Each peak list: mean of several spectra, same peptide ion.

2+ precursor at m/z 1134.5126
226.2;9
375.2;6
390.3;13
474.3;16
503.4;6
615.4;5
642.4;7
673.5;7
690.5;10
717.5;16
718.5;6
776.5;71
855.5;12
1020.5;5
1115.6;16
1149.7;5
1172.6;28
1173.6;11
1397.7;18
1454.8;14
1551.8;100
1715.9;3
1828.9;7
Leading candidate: GWPVGGYPGPQGPYYC[Carbamidomethyl]AAGADK (90%)
Modifications: carbamidomethylation on C16; Monoisotopic mass: 2267.0106 Da; Bond coverage: 8 of 21; Order taken from the database: G1-V4, G5-Y7, P10-Q11, P13-Y14, Y15-A18, G19-K22
Identified fragments: 226.2 is b2-H2O, 390.3 is y4, 690.5 is y13-H2O++, 717.5 is b7, 718.5 is b7 M+1, 776.5 is y15++, 855.5 is y8, 1115.6 is y10, 1172.6 is y11, 1173.6 is y11 M+1, 1397.7 is y13, 1454.8 is y14, 1551.8 is y15, 1828.9 is y18

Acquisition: The origin of the sample is Zea mays. Fragmentation method: HCD. Fragment tolerance: 0.5 m/z.